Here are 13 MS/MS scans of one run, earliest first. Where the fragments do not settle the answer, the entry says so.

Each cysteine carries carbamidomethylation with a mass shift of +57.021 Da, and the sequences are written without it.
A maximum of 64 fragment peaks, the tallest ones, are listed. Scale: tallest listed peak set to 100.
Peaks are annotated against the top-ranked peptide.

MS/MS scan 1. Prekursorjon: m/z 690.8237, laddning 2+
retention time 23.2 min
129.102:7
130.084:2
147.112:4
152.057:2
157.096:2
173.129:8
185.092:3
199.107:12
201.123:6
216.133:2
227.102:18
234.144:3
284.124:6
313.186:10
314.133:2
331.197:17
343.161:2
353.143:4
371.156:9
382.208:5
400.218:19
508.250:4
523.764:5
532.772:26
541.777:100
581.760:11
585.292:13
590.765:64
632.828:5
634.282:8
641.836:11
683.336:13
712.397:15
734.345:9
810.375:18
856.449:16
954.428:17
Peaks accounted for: y(1) (147.112), y(2) (234.144), y(3) (331.197), y(7) (810.375), y(9) (954.428), y(11)^2+ (590.765), y(12)^2+ (634.282), b(2) (201.123), y(1)-H2O (129.102), y(1)-NH3 (130.084), y(2)-H2O (216.133), y(3)-H2O (313.186), y(4)-H3PO4 (400.218), y(7)-H3PO4 (712.397), y(9)-H3PO4 (856.449), y(11)-H3PO4^2+ (541.777), y(11)-H2O^2+ (581.760), y(12)-H3PO4^2+ (585.292), a(2) (173.129), parent-H3PO4^2+ (641.836), int(SP-CO) (157.096), int(SP) (185.092), int(PE-CO) (199.107), int(PE) (227.102), int(PEG) (284.124), int(SPE) (314.133), int(SPEG) (371.156)
Call: LSPEGSPSKS(ph)PSK [probable]

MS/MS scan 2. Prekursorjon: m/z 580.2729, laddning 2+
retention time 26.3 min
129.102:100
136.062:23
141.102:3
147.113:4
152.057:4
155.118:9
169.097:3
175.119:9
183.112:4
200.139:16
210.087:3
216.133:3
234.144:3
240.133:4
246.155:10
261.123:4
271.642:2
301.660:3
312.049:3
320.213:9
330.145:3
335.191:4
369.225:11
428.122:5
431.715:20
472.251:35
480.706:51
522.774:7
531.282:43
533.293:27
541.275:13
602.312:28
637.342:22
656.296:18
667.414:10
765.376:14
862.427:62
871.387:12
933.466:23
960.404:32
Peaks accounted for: y(1) (147.113), y(2) (234.144), y(3) (335.191), y(5) (533.293), y(8) (960.404), y(8)^2+ (480.706), b(2) (200.139), y(1)-H2O (129.102), y(2)-H2O (216.133), y(6)-H3PO4 (602.312), y(6)-H3PO4^2+ (301.660), y(7)-H3PO4 (765.376), y(8)-H3PO4 (862.427), y(8)-H3PO4^2+ (431.715), y(9)-H3PO4 (933.466), b(2)-NH3 (183.112), parent-H3PO4^2+ (531.282), int(AP-CO) (141.102), int(AP) (169.097), int(PY) (261.123), int(PYS(ph)) (428.122)
Call: KAPYS(ph)PTTSK [confident]

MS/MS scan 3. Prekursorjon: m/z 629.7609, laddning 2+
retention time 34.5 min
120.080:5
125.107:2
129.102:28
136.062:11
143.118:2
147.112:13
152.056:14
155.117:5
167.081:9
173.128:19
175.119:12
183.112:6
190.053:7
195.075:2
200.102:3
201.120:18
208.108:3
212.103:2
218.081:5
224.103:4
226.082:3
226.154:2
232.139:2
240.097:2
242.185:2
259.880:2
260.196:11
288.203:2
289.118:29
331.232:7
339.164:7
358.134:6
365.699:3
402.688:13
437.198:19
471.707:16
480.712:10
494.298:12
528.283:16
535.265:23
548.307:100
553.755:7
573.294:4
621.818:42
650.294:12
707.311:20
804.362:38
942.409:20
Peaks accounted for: y(1) (175.119), y(2) (288.203), y(4) (535.265), y(5) (650.294), y(6) (707.311), y(7) (804.362), y(7)^2+ (402.688), b(2) (201.120), y(8)-H3PO4^2+ (437.198), y(9)-H3PO4^2+ (480.712), b(2)-H2O (183.112), a(2) (173.128)
Call: LSSS(ph)PGDSCLR [probable]

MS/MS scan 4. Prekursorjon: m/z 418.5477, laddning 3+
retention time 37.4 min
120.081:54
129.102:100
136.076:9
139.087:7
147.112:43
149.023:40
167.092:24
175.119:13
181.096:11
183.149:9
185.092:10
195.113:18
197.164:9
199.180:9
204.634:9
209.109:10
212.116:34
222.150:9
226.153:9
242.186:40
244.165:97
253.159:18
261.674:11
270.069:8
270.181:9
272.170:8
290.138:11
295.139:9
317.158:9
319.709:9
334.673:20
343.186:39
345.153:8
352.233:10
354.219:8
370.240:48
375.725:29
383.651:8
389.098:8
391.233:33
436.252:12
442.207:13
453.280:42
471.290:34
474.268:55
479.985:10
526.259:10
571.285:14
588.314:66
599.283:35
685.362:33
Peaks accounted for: y(1) (147.112), y(2) (244.165), y(3) (391.233), b(2) (242.186), b(3) (370.240), b(4) (471.290), y(1)-H2O (129.102), y(2)-H2O (226.153), y(4)-H3PO4 (474.268), y(5)-H3PO4 (588.314), y(6)-H3PO4 (685.362), y(6)-H3PO4^2+ (343.186), b(3)-H2O (352.233), b(4)-H2O (453.280), imm. F (120.081)
Call: KLQTPNT(ph)FPK [confident]

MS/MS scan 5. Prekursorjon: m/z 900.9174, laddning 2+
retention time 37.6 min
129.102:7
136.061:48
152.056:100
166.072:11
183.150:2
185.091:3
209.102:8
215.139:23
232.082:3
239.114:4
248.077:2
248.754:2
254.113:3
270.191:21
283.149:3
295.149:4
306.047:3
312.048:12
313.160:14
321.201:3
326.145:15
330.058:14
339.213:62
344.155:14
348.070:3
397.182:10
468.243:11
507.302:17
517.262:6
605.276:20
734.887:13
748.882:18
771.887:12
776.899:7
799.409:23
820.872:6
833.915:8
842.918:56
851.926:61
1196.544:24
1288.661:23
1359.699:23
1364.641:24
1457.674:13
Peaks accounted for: y(3) (344.155), y(12) (1196.544), y(14) (1364.641), b(2) (270.191), b(5) (605.276), b(14) (1457.674), y(3)-H2O (326.145), y(4)-H2O (397.182), b(3)-H3PO4 (339.213), b(5)-H3PO4 (507.302), b(13)-H3PO4 (1288.661), b(14)-H3PO4 (1359.699), b(15)-H3PO4^2+ (748.882), b(16)-H3PO4^2+ (799.409), parent-H3PO4^2+ (851.926), int(PS) (185.091), int(AH) (209.102), int(HT) (239.114)
Call: RLS(ph)PAPQLGPSSDAHTS [probable]

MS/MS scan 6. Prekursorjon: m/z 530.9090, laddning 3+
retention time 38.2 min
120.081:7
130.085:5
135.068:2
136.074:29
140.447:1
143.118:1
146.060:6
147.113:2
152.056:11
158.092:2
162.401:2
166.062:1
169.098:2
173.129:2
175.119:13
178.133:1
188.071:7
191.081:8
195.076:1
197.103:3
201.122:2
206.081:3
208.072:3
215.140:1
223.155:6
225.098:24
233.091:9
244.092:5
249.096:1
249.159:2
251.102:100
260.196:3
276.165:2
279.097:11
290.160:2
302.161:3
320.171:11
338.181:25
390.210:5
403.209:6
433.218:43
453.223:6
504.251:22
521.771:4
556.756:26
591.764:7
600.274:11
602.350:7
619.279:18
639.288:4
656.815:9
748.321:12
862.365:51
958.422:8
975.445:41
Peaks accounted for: y(1) (175.119), y(2) (276.165), y(3) (390.210), y(4) (504.251), y(5) (619.279), y(6) (748.321), y(7) (862.365), y(8) (975.445), y(9)^2+ (556.756), y(10)^2+ (600.274), y(11)^2+ (656.815), b(2) (279.097), y(1)-NH3 (158.092), y(8)-NH3 (958.422), y(10)-NH3^2+ (591.764), a(2) (251.102), int(LS-CO) (173.129), int(SH-CO) (197.103), int(LS) (201.122), int(SH) (225.098), int(NE) (244.092), int(LSH-H2O) (320.171), int(LSH) (338.181), imm. Y (136.074)
Call: DYLSHLNEDNNTR [confident]

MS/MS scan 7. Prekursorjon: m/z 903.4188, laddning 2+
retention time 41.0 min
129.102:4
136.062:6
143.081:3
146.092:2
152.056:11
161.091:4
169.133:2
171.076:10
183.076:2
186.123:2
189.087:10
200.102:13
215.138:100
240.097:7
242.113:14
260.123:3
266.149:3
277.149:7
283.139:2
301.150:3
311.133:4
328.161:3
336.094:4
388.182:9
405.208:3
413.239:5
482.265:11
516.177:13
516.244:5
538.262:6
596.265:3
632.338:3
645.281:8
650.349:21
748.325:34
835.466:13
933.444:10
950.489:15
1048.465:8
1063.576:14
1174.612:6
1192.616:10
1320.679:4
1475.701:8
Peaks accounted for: y(2) (215.138), y(4) (413.239), y(7) (748.325), y(9) (933.444), y(10) (1048.465), b(2) (189.087), b(3) (260.123), b(4) (388.182), b(5) (516.244), b(6) (645.281), y(5)-H3PO4 (482.265), y(7)-H3PO4 (650.349), y(9)-H3PO4 (835.466), y(10)-H3PO4 (950.489), y(11)-H3PO4 (1063.576), y(12)-H3PO4 (1192.616), y(13)-H3PO4 (1320.679), b(2)-H2O (171.076), b(3)-H2O (242.113), a(2) (161.091), int(GK) (186.123), int(AQ) (200.102), int(TAQ-H2O) (283.139), int(TAQ) (301.150), int(AQQ) (328.161), int(PAS(ph)) (336.094)
Call: STAQQELDGKPAS(ph)PTPV [confident]

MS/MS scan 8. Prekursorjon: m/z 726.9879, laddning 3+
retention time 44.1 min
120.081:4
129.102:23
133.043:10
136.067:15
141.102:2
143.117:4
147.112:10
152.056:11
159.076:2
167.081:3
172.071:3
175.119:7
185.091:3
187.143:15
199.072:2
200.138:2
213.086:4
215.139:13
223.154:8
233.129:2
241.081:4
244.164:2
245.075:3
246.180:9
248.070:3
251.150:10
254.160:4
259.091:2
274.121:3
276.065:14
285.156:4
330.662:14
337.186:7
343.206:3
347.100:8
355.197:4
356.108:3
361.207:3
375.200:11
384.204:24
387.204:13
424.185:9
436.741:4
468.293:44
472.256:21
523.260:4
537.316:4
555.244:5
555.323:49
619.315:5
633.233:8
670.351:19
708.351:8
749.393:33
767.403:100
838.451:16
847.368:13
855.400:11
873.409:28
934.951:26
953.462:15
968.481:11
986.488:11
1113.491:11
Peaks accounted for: y(2) (215.139), y(4) (468.293), y(5) (555.323), y(6) (670.351), y(7) (767.403), y(7)^2+ (384.204), y(9) (953.462), y(10) (1113.491), b(3) (355.197), y(5)-H2O (537.316), y(7)-H2O (749.393), y(7)-H2O^2+ (375.200), b(3)-H2O (337.186), b(8)-H3PO4 (855.400), b(9)-H3PO4 (968.481), int(SP-H2O) (167.081), int(GN) (172.071), int(SP) (185.091), int(PD) (213.086), int(CD-CO) (248.070), int(PR) (254.160), int(LC) (274.121), int(CD) (276.065), int(GNL) (285.156), int(CDA) (347.100), imm. C(cam) (133.043)
Call: KPES(ph)PYGNLCDAPDSPRPV [confident]

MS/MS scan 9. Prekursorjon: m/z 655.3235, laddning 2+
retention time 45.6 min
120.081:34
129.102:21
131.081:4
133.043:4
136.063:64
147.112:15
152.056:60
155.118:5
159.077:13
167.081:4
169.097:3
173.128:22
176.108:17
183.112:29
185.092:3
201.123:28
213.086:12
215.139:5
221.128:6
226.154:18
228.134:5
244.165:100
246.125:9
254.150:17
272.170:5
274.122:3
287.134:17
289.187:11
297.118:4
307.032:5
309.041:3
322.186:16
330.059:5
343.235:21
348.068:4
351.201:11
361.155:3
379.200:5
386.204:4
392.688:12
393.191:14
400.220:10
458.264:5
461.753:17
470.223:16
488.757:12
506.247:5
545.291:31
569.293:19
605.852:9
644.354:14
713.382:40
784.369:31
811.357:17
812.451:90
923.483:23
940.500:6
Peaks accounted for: y(1) (147.112), y(2) (244.165), y(3) (343.235), y(4) (458.264), y(5) (545.291), y(6) (644.354), y(7) (811.357), b(2) (201.123), b(4) (400.220), y(1)-H2O (129.102), y(2)-H2O (226.154), y(7)-H3PO4 (713.382), y(8)-H3PO4 (812.451), y(9)-H3PO4 (940.500), b(2)-H2O (183.112), b(3)-H2O (254.150), a(2) (173.128), int(SA-CO) (131.081), int(SA) (159.077), int(QV) (228.134), int(SAQ) (287.134), int(SAQV) (386.204)
Call: LSAQVS(ph)VSDVPK [confident]

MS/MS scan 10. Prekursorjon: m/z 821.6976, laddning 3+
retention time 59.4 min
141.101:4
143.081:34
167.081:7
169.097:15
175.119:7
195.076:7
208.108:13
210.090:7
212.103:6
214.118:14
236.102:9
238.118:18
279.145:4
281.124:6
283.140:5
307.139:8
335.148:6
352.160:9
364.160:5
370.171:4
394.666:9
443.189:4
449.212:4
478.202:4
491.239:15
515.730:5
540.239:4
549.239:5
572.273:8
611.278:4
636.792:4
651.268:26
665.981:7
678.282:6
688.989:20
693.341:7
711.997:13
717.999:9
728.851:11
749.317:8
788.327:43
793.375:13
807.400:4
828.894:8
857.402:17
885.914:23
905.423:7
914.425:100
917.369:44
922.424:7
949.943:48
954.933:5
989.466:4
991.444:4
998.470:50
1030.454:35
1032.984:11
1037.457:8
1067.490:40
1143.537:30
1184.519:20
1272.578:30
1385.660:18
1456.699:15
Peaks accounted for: y(1) (175.119), y(2) (335.148), y(4) (491.239), y(5) (651.268), y(6) (788.327), y(6)^2+ (394.666), y(7) (917.369), y(8) (1030.454), y(8)^2+ (515.730), y(9) (1143.537), y(9)^2+ (572.273), y(10) (1272.578), y(10)^2+ (636.792), y(11) (1385.660), y(11)^2+ (693.341), y(12) (1456.699), y(12)^2+ (728.851), y(13)^2+ (793.375), y(14)^2+ (828.894), y(15)^2+ (857.402), y(16)^2+ (885.914), y(17)^2+ (914.425), y(18)^2+ (949.943), y(19)^2+ (998.470), b(2) (143.081), b(3) (214.118), y(17)-H2O^2+ (905.423), y(19)-H2O^2+ (989.466), y(20)-H3PO4^2+ (1032.984), b(4)-H2O (283.140), b(5)-H3PO4 (370.171), int(PA-CO) (141.101), int(PA) (169.097)
Call: AAASS(ph)PAGGGAEALELLEHCGVCR [probable]

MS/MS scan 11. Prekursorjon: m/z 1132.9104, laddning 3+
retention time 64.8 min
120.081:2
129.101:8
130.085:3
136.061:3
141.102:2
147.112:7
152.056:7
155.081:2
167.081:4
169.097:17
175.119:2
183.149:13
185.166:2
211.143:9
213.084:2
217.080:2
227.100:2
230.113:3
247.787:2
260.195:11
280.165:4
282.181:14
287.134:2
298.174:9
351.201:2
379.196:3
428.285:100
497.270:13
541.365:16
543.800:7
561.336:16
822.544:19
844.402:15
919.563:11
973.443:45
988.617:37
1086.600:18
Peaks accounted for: y(1) (147.112), y(2) (260.195), y(4) (428.285), y(5) (541.365), y(8) (822.544), y(10) (1086.600), y(10)^2+ (543.800), b(8) (844.402), b(9) (973.443), y(1)-H2O (129.101), y(1)-NH3 (130.085), y(10)-H3PO4 (988.617), int(AP-CO) (141.102), int(AP) (169.097), int(PL-CO) (183.149), int(PL) (211.143), int(SE) (217.080), int(EP) (227.100), int(PLS-H2O) (280.165), int(APL) (282.181), int(SQA) (287.134), int(PLS) (298.174), int(PLSQA) (497.270)
Call: KSEAEDLAEPLSSTEGVAPLSQAPS(ph)PLAIPAIK [probable]

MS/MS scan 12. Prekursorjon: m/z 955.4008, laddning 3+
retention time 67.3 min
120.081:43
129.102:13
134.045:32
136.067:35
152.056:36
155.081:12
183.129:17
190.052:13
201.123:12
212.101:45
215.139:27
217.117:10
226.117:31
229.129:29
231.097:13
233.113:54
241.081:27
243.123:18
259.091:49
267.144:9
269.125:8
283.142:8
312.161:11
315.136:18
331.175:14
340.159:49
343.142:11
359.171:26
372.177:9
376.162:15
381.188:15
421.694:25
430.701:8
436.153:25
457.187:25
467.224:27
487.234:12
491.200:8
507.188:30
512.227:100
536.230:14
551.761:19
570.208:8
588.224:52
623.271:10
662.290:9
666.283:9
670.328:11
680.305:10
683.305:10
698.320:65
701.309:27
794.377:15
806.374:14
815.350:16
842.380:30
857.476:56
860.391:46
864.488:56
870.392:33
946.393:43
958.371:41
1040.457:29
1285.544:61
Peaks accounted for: y(1) (134.045), y(2) (233.113), y(4) (491.200), b(4) (343.142), b(6) (457.187), b(7) (588.224), b(11) (946.393), b(16) (1285.544), b(7)-H2O (570.208), int(PGG) (212.101), int(GAP) (226.117), int(PGGG) (269.125), int(GGAP) (283.142), int(PGGGA) (340.159), int(PGGF) (359.171), int(IEE) (372.177), int(PPSGGA) (467.224), imm. F (120.081)
Call: GGMPGGMPGGFPGGGAPPSGGASSGPT(ph)IEEVD [unlikely] or GGMPGGMPGGFPGGGAPPSGGASS(ph)GPTIEEVD [unlikely] or GGMPGGMPGGFPGGGAPPSGGAS(ph)SGPTIEEVD [unlikely]
Positional isomers that this scan does not fully resolve.

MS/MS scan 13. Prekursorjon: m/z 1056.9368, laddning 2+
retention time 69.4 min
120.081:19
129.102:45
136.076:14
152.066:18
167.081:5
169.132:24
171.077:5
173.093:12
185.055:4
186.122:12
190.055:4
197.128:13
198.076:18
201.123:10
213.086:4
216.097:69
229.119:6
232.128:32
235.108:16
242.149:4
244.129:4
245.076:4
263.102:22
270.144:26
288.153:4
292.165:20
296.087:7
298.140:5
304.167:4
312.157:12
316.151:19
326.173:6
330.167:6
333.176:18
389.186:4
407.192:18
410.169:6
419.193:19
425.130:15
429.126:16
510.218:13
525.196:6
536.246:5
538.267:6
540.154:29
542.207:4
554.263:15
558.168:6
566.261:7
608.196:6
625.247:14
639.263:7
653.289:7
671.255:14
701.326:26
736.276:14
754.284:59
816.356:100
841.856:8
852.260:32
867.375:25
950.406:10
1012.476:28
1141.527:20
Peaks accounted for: y(2) (232.128), y(3) (333.176), b(2) (292.165), b(3) (407.192), b(4) (554.263), b(5) (701.326), b(6) (816.356), b(8) (1012.476), b(9) (1141.527), y(3)-NH3 (316.151), b(3)-H2O (389.186), b(4)-H2O (536.246), b(14)-H3PO4^2+ (841.856), int(DPV) (312.157), int(PVE) (326.173), int(DIT) (330.167), int(DFF) (410.169), int(DFFD) (525.196), int(KDFF) (538.267), int(PVES(ph)D) (608.196), imm. F (120.081), imm. Y (136.076)
Call: YKDFFDPVES(ph)DEDITNV [confident]

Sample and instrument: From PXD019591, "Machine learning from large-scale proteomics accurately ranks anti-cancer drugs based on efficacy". The sample derives from Homo sapiens. Enzymatic digestion was performed using trypsin. Tandem mass spectra were obtained on Q Exactive Plus.